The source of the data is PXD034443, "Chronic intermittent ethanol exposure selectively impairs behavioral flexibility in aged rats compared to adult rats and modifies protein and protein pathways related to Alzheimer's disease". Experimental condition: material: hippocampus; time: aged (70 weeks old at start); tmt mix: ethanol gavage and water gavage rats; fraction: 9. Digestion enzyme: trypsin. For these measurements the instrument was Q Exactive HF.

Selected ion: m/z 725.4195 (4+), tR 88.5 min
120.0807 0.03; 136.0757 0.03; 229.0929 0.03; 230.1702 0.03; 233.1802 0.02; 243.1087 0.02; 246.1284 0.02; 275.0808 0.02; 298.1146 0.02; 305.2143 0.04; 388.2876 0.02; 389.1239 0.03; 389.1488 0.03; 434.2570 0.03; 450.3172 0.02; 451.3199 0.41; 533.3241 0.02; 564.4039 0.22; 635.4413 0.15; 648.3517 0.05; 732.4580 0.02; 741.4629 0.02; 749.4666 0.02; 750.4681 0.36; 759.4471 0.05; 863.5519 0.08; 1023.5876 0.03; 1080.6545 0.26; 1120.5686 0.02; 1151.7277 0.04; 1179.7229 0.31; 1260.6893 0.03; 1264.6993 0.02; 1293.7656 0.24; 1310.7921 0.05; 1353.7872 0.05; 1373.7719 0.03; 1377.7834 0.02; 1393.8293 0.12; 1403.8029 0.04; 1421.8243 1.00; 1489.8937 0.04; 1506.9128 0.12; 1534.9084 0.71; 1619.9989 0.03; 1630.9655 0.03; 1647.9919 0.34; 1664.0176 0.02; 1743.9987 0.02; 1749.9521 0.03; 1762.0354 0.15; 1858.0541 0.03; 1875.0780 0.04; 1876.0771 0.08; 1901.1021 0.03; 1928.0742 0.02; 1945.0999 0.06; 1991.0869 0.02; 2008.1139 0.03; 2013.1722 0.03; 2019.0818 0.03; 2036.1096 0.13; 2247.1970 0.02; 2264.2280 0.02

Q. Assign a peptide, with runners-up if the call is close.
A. [+304.2071]-EVDK[+304.2071]VNQIINNC[+57.0215]IDALK[+304.2071]
Certainty: 99%

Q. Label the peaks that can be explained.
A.
229.09,internal NN
243.11,internal NQ
275.08,internal NC[+57.0215]
305.21,intact tag
389.12,internal NNC[+57.0215]
389.15,internal C[+57.0215]ID
434.26,b1
451.32,y1
533.32,b2
564.40,y2
635.44,y3
648.35,b3
732.46,y4-H2O
750.47,y4
759.45,b8-NH3²⁺
863.55,y5
1023.59,y6
1080.65,b4
1151.73,a5
1179.72,b5
1293.77,b6
1393.83,a7
1403.80,b7-H2O
1421.82,b7
1506.91,a8
1534.91,b8
1620.00,a9
1630.97,b9-NH3
1647.99,b9
1762.04,b10
1858.05,b11-H2O
1876.08,b11
2008.11,a12
2019.08,b12-NH3
2036.11,b12
2247.20,b14-NH3
2264.23,b14

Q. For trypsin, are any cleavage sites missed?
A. Uncut after K4; total 1.